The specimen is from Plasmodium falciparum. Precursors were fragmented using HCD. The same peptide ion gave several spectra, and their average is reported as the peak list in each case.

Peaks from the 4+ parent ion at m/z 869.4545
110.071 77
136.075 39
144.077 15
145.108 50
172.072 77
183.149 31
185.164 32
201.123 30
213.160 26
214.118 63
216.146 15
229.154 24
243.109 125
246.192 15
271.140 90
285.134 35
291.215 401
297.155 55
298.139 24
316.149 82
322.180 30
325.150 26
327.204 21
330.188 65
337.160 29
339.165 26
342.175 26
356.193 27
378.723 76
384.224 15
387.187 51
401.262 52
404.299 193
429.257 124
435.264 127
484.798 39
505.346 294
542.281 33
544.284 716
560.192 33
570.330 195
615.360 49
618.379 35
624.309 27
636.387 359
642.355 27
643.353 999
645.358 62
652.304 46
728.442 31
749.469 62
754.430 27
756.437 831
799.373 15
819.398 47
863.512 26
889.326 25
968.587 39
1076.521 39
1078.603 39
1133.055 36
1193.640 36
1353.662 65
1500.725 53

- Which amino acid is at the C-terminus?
  Lysine, i.e. K.

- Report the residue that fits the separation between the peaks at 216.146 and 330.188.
  The gap amounts to 114.042; the matching residue is asparagine (N) at residue mass 114.043.

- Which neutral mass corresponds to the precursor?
  From (m/z − 1.00728) × 4 we get 3473.789 Da.

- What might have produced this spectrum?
  [+144.1021]-ANVDVIIVNGAISDIAQHFC[+57.0215]DTNNIMTLK[+144.1021]
Probability correct: 99%

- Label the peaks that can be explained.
  imm(H) = 110.07, internal NG-CO = 144.08, cleaved tag = 145.11, internal NG = 172.07, internal VI-CO = 185.16, internal IS = 201.12, internal VI = 213.16, internal NV = 214.12, b1 = 216.15, internal NGA = 243.11, internal VNG = 271.14, internal HF = 285.13, y1 = 291.22, internal ISD-H2O = 298.14, internal ISD = 316.15, internal IVN = 327.20, b2 = 330.19, internal AQH = 337.16, internal NNI = 342.18, internal NGAI = 356.19, internal IVNG = 384.22, internal AISD = 387.19, a3 = 401.26, y2 = 404.30, b3 = 429.26, y3 = 505.35, b4 = 544.28, internal HFC[+57.0215]D = 560.19, a5 = 615.36, y4-H2O = 618.38, y4 = 636.39, b5 = 643.35, a6 = 728.44, y5 = 749.47, b6 = 756.44, y12++ = 819.40, y6 = 863.51, b8 = 968.59, y17++ = 1076.52, y8 = 1078.60, y18++ = 1133.06, y9 = 1193.64, y10 = 1353.66, y11 = 1500.73

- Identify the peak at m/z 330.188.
  m/z 330.188 = b2; the first 2 residues (AN), charge 1+.

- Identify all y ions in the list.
  y1, y2, y3, y4, y5, y6, y8, y9, y10, y11, y12, y17 and y18.

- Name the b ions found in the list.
  b1, b2, b3, b4, b5, b6 and b8.